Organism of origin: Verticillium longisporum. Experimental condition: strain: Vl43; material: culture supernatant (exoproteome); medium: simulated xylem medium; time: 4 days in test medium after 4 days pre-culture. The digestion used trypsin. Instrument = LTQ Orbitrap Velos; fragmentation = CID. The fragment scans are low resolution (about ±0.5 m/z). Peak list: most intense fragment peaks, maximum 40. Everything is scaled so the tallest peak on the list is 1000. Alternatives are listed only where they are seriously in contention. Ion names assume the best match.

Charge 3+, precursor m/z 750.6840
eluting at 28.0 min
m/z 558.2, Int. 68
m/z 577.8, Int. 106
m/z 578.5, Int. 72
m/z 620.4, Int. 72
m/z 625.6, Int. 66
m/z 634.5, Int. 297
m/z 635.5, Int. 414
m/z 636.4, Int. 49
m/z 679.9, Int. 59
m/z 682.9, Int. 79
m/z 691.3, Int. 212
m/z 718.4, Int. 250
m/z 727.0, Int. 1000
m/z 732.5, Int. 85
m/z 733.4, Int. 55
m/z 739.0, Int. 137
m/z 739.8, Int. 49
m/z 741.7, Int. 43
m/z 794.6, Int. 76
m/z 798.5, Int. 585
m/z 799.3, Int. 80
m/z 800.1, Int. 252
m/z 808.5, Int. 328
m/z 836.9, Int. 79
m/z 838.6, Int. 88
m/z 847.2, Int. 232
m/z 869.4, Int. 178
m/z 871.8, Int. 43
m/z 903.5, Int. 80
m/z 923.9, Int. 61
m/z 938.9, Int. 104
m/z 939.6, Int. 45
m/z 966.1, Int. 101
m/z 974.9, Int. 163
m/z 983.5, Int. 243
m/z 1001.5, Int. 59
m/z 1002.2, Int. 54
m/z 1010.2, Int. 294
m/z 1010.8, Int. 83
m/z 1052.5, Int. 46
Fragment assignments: y7 (635.5), y8 (798.5), y9 (869.4), y10 (983.5), y16++ (847.2), y17++ (903.5), y18++ (938.9), y19++ (974.9), y20++ (1010.2), b6 (558.2), b11++ (577.8), b12++ (634.5), b13++ (691.3), b14++ (727.0), b15++ (808.5), b16++ (836.9), b18++ (923.9), b21++ (1052.5), y7 isotope (636.4), y8 isotope (799.3)
Candidate sequences:
1. AC(cam)AAALGHNC(cam)QLNAYGSSGSLK [confident]
Bonds covered: 13 of 21
Measured neutral mass: 2249.030 Da